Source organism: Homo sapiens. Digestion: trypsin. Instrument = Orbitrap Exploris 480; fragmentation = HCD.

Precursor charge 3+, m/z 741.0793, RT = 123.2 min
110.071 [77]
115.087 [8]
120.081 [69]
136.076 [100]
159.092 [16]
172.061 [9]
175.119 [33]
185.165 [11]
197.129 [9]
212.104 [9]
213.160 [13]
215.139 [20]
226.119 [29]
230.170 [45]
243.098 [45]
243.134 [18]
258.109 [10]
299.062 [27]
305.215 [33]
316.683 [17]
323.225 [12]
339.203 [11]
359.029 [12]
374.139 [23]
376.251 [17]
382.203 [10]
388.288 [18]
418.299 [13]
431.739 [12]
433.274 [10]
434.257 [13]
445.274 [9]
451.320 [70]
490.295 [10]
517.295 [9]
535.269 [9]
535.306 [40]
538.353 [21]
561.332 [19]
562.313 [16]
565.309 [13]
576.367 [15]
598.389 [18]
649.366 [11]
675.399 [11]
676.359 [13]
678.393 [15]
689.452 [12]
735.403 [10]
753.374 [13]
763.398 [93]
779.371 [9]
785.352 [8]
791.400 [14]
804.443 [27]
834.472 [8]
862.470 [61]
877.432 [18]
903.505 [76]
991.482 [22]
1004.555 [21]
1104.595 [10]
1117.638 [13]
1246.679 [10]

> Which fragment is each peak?
175.12 [y1] | 565.31 [y4] | 678.39 [y5] | 903.51 [y7] | 1004.56 [y8] | 1117.64 [y9] | 1246.68 [y10] | 434.26 [b1] | 535.31 [b2] | 763.40 [b4] | 862.47 [b5] | 1104.60 [b7] | 517.30 [b2-H2O] | 834.47 [a5] | 735.40 [precursor-NH3 3+] | 339.20 [PQI internal] | 136.08 [imm Y] | 305.22 [whole tag]

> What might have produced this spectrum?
{"[+304.2071]-ETPMVLELTPQIVQYR": 0.99}

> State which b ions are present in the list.
b1, b2, b4, b5 and b7.

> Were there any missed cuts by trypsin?
Zero missed sites.

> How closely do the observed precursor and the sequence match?
Using the theoretical m/z of 741.0789, one obtains an error of +0.5 ppm.

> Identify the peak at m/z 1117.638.
The peak at m/z 1117.638 is y9: the last 9 residues (LTPQIVQYR), charge 1+.